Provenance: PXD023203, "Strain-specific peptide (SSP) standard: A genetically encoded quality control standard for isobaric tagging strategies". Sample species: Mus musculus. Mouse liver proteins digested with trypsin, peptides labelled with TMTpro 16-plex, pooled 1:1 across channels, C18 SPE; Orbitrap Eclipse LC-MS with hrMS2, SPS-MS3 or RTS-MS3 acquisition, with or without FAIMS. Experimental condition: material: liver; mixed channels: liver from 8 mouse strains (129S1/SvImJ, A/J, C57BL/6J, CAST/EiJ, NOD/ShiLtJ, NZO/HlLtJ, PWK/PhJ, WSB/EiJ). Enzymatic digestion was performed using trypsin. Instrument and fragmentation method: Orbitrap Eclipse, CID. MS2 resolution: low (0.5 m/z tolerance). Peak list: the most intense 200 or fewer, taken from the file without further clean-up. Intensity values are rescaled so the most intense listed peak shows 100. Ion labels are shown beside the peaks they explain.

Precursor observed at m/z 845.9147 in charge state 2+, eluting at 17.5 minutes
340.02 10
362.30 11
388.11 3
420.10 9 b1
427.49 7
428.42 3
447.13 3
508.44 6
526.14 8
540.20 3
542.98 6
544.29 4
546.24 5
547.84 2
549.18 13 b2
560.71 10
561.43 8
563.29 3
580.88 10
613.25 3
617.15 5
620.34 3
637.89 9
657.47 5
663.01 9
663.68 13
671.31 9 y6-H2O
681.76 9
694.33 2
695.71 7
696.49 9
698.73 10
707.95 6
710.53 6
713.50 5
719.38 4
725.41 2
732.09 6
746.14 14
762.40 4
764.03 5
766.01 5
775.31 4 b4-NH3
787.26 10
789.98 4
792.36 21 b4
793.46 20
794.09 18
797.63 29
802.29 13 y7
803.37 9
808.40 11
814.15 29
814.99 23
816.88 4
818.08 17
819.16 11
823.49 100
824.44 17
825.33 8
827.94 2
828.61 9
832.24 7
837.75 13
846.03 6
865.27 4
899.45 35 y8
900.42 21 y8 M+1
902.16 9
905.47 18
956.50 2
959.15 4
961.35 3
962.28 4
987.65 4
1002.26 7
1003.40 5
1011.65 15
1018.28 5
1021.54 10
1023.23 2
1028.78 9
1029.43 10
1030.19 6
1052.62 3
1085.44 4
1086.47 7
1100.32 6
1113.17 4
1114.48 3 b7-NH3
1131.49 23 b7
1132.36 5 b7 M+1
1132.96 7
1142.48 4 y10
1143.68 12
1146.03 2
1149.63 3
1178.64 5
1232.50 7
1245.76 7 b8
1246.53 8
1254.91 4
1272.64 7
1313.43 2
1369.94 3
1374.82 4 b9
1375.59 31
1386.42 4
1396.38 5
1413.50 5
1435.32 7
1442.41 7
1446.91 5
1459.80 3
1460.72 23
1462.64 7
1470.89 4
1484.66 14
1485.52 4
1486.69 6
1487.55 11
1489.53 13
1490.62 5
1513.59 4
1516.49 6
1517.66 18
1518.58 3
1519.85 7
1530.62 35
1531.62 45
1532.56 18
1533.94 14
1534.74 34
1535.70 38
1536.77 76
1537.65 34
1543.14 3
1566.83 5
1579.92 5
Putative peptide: (+304.21)-S(+27.99)ENEPIENEAAR 0.40